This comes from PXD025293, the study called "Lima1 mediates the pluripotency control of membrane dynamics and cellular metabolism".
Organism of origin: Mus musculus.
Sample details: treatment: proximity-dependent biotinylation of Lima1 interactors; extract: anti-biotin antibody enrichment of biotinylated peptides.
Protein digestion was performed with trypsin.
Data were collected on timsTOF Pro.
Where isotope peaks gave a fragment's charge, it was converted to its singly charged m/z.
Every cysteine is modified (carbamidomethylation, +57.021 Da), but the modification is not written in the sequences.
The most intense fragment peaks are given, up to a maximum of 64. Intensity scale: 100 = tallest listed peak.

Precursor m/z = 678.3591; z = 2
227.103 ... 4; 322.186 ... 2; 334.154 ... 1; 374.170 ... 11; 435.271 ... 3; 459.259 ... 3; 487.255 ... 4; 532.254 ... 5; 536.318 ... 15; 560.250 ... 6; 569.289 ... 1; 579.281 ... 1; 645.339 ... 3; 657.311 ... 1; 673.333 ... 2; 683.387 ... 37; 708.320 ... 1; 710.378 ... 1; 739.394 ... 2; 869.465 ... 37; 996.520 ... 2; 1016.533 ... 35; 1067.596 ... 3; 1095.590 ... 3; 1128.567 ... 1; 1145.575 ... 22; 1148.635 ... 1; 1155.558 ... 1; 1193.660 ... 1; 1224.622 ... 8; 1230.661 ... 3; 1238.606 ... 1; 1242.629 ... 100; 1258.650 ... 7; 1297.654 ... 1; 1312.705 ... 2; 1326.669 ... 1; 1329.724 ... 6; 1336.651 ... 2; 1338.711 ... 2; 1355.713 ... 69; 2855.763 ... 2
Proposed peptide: IPEFWFTIFR (confident)
PTMs: none | Theoretical neutral mass: 1354.7074 Da | Backbone bonds with an ion: 8 of 9 | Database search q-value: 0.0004 | Precursor neutral mass: 1354.704 Da
Annotation: 322.186 y2 +FR; 435.271 y3 +I; 536.318 y4 +T; 683.387 y5 +F; 869.465 y6 +W; 1016.533 y7 +F; 1145.575 y8 +E; 1242.629 y9 +P; 487.255 b4; 673.333 b5 +W; 1224.622 y9-H2O; 459.259 a4; 645.339 a5; 1355.713 p; 227.103 internal-PE; 334.154 internal-FW; 374.170 internal-PEF; 560.250 internal-PEFW